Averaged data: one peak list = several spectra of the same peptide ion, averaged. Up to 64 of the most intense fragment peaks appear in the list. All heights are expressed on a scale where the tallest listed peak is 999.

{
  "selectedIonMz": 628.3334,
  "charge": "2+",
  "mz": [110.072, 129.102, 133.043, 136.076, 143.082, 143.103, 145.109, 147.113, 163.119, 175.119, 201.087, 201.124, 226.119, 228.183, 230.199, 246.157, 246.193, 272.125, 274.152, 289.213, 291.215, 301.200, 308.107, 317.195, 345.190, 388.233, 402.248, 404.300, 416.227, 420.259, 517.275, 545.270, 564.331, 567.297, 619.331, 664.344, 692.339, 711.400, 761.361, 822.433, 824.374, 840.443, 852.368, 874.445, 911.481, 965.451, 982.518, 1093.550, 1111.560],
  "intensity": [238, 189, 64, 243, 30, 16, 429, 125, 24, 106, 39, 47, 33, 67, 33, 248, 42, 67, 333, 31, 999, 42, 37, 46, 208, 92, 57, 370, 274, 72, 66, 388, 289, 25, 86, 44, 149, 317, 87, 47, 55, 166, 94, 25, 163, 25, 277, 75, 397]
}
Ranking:
#1 (+144.10)-EAAEFC(+57.02)IK(+144.10) (confident)
PTMs: an iTRAQ 4-plex tag on the N-terminus, carbamidomethylation on C6 and an iTRAQ 4-plex tag on K8
Explained intensity: 73%
Cleavages seen: 7 of 7
From protein: Adenosine deaminase (ADA, Q8IJA9)
Position in protein: 186-193
Order taken from the database: none
Assignments:
y1 +K(+144.10): 291.215
y2 +I: 404.300
y3 +C(+57.02): 564.331
y4 +F: 711.400
y5 +E: 840.443
y6 +A: 911.481
y7 +A: 982.518
b1 +(+144.10)-E: 274.152
b2 +A: 345.190
b3 +A: 416.227
b4 +E: 545.270
b5 +F: 692.339
b6 +C(+57.02): 852.368
b7 +I: 965.451
y5-H2O: 822.433
a1: 246.157
a2: 317.195
a3: 388.233
a4: 517.275
a5: 664.344
a6: 824.374
parent-H2O²⁺: 619.331
AA internal: 143.082
AE internal: 201.087
AAE internal: 272.125
FC(+57.02) internal: 308.107
immonium C(cam): 133.043
intact tag: 145.109

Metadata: The specimen is from Plasmodium falciparum. The fragmentation method was HCD.